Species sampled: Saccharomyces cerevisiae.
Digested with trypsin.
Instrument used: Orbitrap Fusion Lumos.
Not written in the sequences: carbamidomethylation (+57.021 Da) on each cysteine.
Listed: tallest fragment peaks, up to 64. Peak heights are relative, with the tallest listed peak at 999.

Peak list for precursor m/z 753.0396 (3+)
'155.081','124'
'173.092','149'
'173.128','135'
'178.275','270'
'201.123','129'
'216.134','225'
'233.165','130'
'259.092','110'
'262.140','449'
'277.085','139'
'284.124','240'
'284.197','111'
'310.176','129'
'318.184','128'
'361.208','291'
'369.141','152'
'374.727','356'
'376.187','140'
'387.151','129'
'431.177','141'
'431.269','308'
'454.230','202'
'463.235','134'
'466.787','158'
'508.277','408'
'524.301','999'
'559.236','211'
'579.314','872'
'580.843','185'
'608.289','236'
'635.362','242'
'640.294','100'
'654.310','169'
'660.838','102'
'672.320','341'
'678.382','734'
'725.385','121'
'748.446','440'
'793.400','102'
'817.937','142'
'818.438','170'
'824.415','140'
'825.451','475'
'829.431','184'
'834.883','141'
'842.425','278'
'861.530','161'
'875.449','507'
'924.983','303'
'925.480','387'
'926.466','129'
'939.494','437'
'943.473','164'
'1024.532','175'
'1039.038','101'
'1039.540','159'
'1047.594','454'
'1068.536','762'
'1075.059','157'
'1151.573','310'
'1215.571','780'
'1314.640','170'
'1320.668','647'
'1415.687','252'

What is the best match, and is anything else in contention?
1. ATEEQLK[Acetyl]TVM[Oxidation]ENFVAFVDK (90%)

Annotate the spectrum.
262.14 y2+ +DK, 361.21 y3+ +V, 508.28 y4+ +F, 579.31 y5+ +A, 678.38 y6+ +V, 825.45 y7+ +F, 939.49 y8+ +N, 1068.54 y9+ +E, 1215.57 y10+ +M[Oxidation], 608.29 y10++, 1314.64 y11+ +V, 1415.69 y12+ +T, 793.40 y13++ +K[Acetyl], 173.09 b2+ +AT, 431.18 b4+ +EE, 559.24 b5+ +Q, 672.32 b6+ +L, 842.43 b7+ +K[Acetyl], 943.47 b8+ +T, 1151.57 y10-CH4SO+, 155.08 b2-H2O+, 284.12 b3-H2O+, 654.31 b6-H2O+, 824.42 b7-H2O+, 463.24 b8-H2O++, 1024.53 b9-H2O+, 173.13 int TV-CO, 201.12 int TV, 259.09 int EE, 277.09 int M[Oxidation]E, 284.20 int LK[Acetyl], 318.18 int FVA, 369.14 int EEQ-H2O, 387.15 int EEQ

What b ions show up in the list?
b2, b4, b5, b6, b7 and b8.